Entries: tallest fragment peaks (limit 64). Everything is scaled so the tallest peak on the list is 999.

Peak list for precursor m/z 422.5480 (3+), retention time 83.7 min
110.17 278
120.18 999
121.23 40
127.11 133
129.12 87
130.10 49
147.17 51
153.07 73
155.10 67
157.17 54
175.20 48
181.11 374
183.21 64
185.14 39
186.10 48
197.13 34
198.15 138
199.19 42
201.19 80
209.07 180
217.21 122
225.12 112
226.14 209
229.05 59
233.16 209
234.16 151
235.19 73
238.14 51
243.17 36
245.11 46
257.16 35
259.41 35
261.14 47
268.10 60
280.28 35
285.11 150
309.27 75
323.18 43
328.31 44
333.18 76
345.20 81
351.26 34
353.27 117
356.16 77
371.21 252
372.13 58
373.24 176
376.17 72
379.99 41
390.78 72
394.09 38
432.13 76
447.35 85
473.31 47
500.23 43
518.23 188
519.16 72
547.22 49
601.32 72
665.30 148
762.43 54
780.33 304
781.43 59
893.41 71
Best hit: (+26)-QAFLDFFHSK, strong, 90%
Theoretical neutral mass: 1264.6241 Da | Precursor mass error: -1.5 ppm | Cleavages seen: 9 of 9 | Measured neutral mass: 1264.622 Da | Residues the ladder does not order: none
Fragment ions: immonium H = 110.17, immonium F = 120.18, a1 = 127.11, y1-18 = 129.12, y1 = 147.17, b1 = 155.10, y3(2+) = 186.10, a2 = 198.15, b2-17 = 209.07, b2 = 226.14, y2 = 234.16, y5(2+) = 333.18, a3 = 345.20, y3-18 = 353.27, b3-17 = 356.16, y3 = 371.21, y3 M+1 = 372.13, b3 = 373.24, y6(2+) = 390.78, y7(2+) = 447.35, y4-18 = 500.23, y4 = 518.23, y4 M+1 = 519.16, b5 = 601.32, y5 = 665.30, y6 = 780.33, y6 M+1 = 781.43, y7 = 893.41

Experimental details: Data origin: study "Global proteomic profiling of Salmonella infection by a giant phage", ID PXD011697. organism=Salmonella phage SPN3US. Recorded for this sample: material: cells; medium: M9CA medium with glucose. Digestion enzyme: trypsin. Mass spectrometer: Orbitrap Fusion Lumos. Fragment masses are of low resolution, good to about 0.5 m/z.